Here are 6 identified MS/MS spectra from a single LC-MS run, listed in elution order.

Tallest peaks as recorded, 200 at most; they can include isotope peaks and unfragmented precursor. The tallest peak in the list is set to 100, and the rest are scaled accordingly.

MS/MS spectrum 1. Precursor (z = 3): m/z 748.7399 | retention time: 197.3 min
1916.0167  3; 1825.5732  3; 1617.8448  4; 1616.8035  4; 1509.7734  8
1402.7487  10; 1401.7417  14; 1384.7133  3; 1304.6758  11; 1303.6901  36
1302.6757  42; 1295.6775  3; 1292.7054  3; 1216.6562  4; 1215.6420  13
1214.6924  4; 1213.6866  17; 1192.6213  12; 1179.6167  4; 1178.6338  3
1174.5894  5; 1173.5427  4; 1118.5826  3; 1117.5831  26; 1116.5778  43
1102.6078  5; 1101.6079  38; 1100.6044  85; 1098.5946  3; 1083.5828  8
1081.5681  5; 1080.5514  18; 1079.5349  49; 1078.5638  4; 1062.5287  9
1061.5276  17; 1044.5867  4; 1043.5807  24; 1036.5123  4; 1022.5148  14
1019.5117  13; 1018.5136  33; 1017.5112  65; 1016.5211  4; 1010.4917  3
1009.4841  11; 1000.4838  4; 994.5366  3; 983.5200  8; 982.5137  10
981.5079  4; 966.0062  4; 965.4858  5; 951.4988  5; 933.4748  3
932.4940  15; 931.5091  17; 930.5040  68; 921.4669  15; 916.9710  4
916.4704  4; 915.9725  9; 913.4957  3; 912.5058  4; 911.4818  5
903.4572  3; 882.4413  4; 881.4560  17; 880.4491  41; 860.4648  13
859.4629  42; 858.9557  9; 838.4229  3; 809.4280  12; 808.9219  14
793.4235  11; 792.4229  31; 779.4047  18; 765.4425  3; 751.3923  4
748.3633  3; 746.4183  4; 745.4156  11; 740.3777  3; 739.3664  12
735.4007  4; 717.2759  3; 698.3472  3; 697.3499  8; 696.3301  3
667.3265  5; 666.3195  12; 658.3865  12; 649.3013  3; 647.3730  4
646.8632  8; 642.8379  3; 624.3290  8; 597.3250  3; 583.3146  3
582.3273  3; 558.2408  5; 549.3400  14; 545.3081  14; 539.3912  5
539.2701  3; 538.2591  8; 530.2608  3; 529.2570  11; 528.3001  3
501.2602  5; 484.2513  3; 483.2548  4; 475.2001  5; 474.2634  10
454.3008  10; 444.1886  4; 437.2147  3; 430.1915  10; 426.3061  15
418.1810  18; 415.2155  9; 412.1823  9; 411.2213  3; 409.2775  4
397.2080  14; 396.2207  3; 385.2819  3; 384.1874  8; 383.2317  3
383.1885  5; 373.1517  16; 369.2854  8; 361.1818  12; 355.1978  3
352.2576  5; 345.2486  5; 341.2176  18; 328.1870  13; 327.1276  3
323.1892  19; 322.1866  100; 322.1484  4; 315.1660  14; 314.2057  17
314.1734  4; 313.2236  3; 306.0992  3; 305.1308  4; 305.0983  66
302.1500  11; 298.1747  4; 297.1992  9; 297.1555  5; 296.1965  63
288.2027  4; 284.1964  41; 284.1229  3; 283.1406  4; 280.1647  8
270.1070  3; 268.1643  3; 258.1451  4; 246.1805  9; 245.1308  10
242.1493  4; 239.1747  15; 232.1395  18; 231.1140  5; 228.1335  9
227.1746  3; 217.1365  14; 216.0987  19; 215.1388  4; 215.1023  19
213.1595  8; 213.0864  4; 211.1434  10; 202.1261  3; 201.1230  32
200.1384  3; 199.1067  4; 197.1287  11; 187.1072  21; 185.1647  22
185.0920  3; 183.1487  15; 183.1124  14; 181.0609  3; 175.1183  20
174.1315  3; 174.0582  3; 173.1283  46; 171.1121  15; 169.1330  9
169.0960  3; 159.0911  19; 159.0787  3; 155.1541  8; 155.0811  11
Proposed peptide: LSLVDVSQVSVVHTLQTDFR as its M+1 isotope (0.90)
Share of listed intensity explained: 36% | Observed mass: 2243.198 Da (M+1 peak)
Identified fragments: a2 at 173.1283, a2 13C at 174.1315, y1 at 175.1183, b2-18 at 183.1124, b2 at 201.1230, b2 13C at 202.1261, b3-18 at 296.1965, internal VSQ-18 at 297.1555, b3-18 13C at 297.1992, b3 at 314.2057, internal VSQ at 315.1660, y2 at 322.1866, y2 13C at 323.1892, internal LVD at 328.1870, internal SLVD at 415.2155, internal DVSQ at 430.1915, y3 at 437.2147, b5 at 528.3001, y4 at 538.2591, y11-18^2+ at 642.8379, y5 at 666.3195, y5 13C at 667.3265, y6 at 779.4047, y14^2+ at 808.9219, y14^2+ 13C at 809.4280, y7 at 880.4491, y7 13C at 881.4560, y16^2+ at 915.9725, y16^2+ 13C at 916.4704, y16^2+ 13C2 at 916.9710, y8-17 at 1000.4838, y8 at 1017.5112, y8 13C at 1018.5136, y8 13C2 at 1019.5117, y9 at 1116.5778, y9 13C at 1117.5831, y9 13C2 at 1118.5826, y10 at 1215.6420, y11 at 1302.6757, y11 13C at 1303.6901, y12-17 at 1384.7133, y12 at 1401.7417, y12 13C at 1402.7487

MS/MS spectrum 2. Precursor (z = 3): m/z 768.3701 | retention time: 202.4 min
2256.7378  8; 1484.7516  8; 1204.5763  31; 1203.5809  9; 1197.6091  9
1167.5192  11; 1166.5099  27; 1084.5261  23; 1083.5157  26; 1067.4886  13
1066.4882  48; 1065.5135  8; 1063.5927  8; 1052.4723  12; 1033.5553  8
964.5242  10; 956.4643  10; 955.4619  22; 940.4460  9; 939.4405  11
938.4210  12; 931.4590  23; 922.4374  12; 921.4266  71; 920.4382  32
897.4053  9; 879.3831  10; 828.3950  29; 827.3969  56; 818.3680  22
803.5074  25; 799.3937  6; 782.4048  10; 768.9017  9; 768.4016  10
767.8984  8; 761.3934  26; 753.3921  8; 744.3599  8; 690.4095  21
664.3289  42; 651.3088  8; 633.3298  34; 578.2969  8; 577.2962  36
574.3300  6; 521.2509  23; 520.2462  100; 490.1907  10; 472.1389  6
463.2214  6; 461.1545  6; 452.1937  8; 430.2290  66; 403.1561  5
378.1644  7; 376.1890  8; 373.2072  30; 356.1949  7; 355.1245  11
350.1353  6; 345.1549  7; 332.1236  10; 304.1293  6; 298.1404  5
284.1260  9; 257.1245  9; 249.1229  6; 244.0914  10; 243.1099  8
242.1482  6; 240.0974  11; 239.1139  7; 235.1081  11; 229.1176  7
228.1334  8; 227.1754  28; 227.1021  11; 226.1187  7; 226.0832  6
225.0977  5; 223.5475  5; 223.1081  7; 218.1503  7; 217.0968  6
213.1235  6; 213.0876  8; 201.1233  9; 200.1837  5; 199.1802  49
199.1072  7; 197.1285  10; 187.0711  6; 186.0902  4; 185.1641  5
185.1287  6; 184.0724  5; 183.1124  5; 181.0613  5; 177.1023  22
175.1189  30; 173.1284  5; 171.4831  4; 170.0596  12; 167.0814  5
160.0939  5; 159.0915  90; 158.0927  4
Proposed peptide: LLFSQGC(cam)NWIQQYSFGPEK as its M+1 isotope (0.90)
Share of listed intensity explained: 46% | Observed mass: 2302.088 Da (M+1 peak)
Identified fragments: immonium W at 159.0915, immonium W 13C at 160.0939, internal PE-28 at 199.1072, a2 at 199.1802, a2 13C at 200.1837, internal FS-18 at 217.0968, internal PE at 227.1021, b2 at 227.1754, internal FS at 235.1081, internal IQ at 242.1482, internal QQ at 257.1245, internal GPE at 284.1260, y3 at 373.2072, y4 at 430.2290, y5 at 577.2962, y5 13C at 578.2969, y6 at 664.3289, y7 at 827.3969, y7 13C at 828.3950, b8 at 920.4382, y15^2+ at 921.4266, y8-17 at 938.4210, y8 at 955.4619, y8 13C at 956.4643, y9-18 at 1065.5135, y9-17 at 1066.4882, y9-17 13C at 1067.4886, y9 at 1083.5157, y9 13C at 1084.5261

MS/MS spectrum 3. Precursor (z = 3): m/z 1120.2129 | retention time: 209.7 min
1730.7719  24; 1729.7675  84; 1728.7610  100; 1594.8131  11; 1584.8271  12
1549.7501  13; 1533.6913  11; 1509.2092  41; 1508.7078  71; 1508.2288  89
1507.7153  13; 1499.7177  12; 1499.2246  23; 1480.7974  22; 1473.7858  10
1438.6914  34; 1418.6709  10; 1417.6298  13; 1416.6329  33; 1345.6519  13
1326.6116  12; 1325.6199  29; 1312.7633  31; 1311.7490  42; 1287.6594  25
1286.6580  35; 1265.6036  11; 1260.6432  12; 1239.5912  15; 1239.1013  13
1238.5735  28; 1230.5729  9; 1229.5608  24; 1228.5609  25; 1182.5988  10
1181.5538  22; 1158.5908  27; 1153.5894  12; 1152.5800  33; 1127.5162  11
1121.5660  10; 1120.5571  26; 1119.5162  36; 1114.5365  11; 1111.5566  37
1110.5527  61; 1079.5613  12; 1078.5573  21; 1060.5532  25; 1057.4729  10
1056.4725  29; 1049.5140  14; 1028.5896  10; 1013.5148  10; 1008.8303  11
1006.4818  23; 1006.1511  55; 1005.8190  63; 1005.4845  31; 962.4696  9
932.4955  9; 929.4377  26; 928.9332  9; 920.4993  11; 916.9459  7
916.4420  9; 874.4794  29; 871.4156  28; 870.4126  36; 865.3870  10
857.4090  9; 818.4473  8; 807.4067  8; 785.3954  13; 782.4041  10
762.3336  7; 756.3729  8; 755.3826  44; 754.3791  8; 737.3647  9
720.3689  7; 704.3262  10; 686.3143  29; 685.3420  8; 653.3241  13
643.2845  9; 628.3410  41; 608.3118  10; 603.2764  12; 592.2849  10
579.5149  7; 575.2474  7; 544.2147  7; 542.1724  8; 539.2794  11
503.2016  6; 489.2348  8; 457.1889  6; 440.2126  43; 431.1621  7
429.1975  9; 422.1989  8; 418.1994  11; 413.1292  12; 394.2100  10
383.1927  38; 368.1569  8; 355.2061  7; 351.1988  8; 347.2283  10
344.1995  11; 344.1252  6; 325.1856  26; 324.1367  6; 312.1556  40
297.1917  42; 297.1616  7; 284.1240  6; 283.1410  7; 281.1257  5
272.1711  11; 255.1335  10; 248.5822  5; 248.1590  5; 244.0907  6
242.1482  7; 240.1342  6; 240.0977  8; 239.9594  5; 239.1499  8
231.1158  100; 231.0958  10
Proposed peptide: MVIPGGIDVNTYLQKPSQGMTAADDFFQGTR as its M+1 isotope (0.90)
Share of listed intensity explained: 43% | Observed mass: 3357.617 Da (M+1 peak)
Identified fragments: b2 at 231.1158, internal IPGG at 325.1856, b3 at 344.1995, internal PGGID at 440.2126, internal PGGIDV at 539.2794, y5 at 608.3118, y6-18 at 737.3647, y6 at 755.3826, y7 at 870.4126, y7 13C at 871.4156, y17^2+ at 928.9332, y17^2+ 13C at 929.4377, y28^3+ at 1005.4845, y28^3+ 13C at 1005.8190, y28^3+ 13C2 at 1006.1511, y28^3+ 13C3 at 1006.4818, y19^2+ at 1049.5140, y9 at 1056.4725, y9 13C at 1057.4729, y10 at 1127.5162, y21^2+ at 1181.5538, y11 at 1228.5609, y11 13C at 1229.5608, y11 13C2 at 1230.5729, y22^2+ at 1238.5735, b12 at 1260.6432, y24^2+ at 1345.6519, y13 at 1416.6329, y13 13C at 1417.6298, y28-17^2+ at 1499.2246, y28-17^2+ 13C at 1499.7177, y28^2+ at 1507.7153, y28^2+ 13C at 1508.2288, y16 at 1728.7610, y16 13C at 1729.7675, y16 13C2 at 1730.7719

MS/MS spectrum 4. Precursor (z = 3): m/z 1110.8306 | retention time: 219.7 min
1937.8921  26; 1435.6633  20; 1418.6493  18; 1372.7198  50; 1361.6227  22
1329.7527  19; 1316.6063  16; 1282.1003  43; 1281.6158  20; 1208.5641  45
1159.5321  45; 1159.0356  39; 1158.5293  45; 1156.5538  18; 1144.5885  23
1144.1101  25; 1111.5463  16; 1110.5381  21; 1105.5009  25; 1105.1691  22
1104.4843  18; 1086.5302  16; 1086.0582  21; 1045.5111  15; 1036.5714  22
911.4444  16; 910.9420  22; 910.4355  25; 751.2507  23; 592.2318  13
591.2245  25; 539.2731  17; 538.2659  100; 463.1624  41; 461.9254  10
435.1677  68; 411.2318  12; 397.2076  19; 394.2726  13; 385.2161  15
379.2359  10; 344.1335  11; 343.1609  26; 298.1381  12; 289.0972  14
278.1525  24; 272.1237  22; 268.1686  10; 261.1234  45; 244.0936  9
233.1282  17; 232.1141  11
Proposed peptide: QMGYQC(cam)FVSFFDLRDPSQIDNNEPYMK as its M+1 isotope (0.85); else other (0.15)
Share of listed intensity explained: 51% | Observed mass: 3329.470 Da (M+1 peak)
Identified fragments: a2 at 232.1141, internal NE at 244.0936, y2-17 at 261.1234, y2 at 278.1525, internal QC(cam) at 289.0972, internal IDN at 343.1609, internal DLR at 385.2161, b4-17 at 463.1624, y4 at 538.2659, y4 13C at 539.2731, b5-17 at 591.2245, b5-17 13C at 592.2318, b6-17 at 751.2507, y15^2+ at 910.4355, y15^2+ 13C at 910.9420, y15^2+ 13C2 at 911.4444, precursor-18^3+ at 1104.4843, y19^2+ at 1158.5293, y19^2+ 13C at 1159.0356, y19^2+ 13C2 at 1159.5321, y21^2+ at 1281.6158, y22^2+ at 1361.6227, y12-17 at 1418.6493, y12 at 1435.6633

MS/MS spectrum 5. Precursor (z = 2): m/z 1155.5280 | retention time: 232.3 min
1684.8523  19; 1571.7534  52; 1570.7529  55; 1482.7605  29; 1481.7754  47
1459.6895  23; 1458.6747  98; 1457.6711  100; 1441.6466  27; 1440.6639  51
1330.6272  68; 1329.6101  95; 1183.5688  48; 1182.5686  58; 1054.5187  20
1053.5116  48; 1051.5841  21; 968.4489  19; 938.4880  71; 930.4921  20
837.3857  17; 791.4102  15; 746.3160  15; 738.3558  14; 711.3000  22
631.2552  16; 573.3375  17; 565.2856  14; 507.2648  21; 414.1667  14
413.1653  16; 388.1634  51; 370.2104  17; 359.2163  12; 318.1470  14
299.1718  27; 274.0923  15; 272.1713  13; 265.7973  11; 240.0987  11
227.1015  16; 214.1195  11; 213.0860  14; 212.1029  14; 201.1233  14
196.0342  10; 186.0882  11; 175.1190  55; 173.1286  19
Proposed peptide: YGMNC(cam)LIQFEDFANVNAFR as its M+1 isotope (0.90)
Share of listed intensity explained: 60% | Observed mass: 2309.041 Da (M+1 peak)
Identified fragments: y1 at 175.1190, internal AN at 186.0882, internal NV at 214.1195, internal NC(cam)L at 388.1634, y4 at 507.2648, y7 at 791.4102, y8 at 938.4880, y9 at 1053.5116, y9 13C at 1054.5187, y10 at 1182.5686, y10 13C at 1183.5688, y11 at 1329.6101, y12-17 at 1440.6639, y12 at 1457.6711, y12 13C at 1458.6747, y12 13C2 at 1459.6895, y13 at 1570.7529, y13 13C at 1571.7534

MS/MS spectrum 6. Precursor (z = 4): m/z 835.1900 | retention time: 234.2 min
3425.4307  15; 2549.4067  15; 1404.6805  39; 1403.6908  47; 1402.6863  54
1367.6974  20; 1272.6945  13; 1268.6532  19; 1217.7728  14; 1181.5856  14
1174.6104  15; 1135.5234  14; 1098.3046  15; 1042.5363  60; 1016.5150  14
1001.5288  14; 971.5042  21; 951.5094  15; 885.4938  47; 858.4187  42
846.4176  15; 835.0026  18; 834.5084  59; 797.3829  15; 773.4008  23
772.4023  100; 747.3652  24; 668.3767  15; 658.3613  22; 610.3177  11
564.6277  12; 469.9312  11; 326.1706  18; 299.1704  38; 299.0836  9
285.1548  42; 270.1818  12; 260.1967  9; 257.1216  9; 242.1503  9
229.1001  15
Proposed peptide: LLEYMAHIAPEVVGQVAIPMTGMINGNQAIR as its M+1 isotope (0.90)
Share of listed intensity explained: 61% | Observed mass: 3336.731 Da (M+1 peak)
Identified fragments: internal PM at 229.1001, internal VGQ at 285.1548, internal QVA at 299.1704, internal PEV at 326.1706, internal PEVVGQ at 610.3177, y6 at 658.3613, y7 at 772.4023, y7 13C at 773.4008, b7 at 858.4187, y8 at 885.4938, b8 at 971.5042, y9 at 1016.5150, b9 at 1042.5363, y11 at 1174.6104, b11 at 1268.6532, b12 at 1367.6974, y13 at 1402.6863, y13 13C at 1403.6908

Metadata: The analysed material came from Homo sapiens. Recorded for this sample: material: colon mucosa biopsy; clinical group: rheumatoid arthritis, gastrointestinal healthy; method: label-free LC-MS/MS, Q Exactive Plus, positive DDA. Cleaved with trypsin. Ions fragmented via HCD.